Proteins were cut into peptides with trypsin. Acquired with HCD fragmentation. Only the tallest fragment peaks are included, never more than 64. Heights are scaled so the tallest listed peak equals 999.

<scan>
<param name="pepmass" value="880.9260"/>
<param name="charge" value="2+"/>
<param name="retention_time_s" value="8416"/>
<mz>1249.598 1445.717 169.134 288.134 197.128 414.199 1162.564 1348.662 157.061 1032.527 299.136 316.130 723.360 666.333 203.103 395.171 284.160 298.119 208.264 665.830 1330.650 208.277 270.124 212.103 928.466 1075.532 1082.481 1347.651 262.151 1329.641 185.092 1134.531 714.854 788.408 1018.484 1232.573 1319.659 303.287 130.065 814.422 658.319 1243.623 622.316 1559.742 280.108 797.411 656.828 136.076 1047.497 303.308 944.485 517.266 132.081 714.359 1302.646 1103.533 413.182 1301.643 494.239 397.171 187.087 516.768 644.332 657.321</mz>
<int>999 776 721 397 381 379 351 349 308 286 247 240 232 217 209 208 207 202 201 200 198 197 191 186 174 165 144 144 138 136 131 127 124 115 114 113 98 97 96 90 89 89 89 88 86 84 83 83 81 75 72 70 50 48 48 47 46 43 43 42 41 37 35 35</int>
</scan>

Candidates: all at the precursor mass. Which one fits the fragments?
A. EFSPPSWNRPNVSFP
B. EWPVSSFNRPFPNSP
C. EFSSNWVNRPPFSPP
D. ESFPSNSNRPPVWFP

Answer: B (EWPVSSFNRPFPNSP). b and y ions matched: 0 for A, 15 for B, 0 for C and 1 for D.

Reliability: 99%
Labelled peaks:
169.134: int PV-28
185.092: y2-18
197.128: int PV
203.103: y2
212.103: int PN
284.160: int PVS
288.134: a2
298.119: b2-18
299.136: y3-18
316.130: b2
395.171: b3-18
397.171: y4-17
413.182: b3
414.199: y4
494.239: b4-18
658.319: y6
665.830: y12-18^2+
666.333: y12-18^2+ isotope
714.359: y13-18^2+
714.854: y13-17^2+
723.360: y13^2+
814.422: y7
928.466: y8
1075.532: y9
1103.533: b9
1162.564: y10
1232.573: y11-17
1249.598: y11
1319.659: a11
1329.641: b11-18
1330.650: y12-18
1347.651: b11
1348.662: y12
1445.717: y13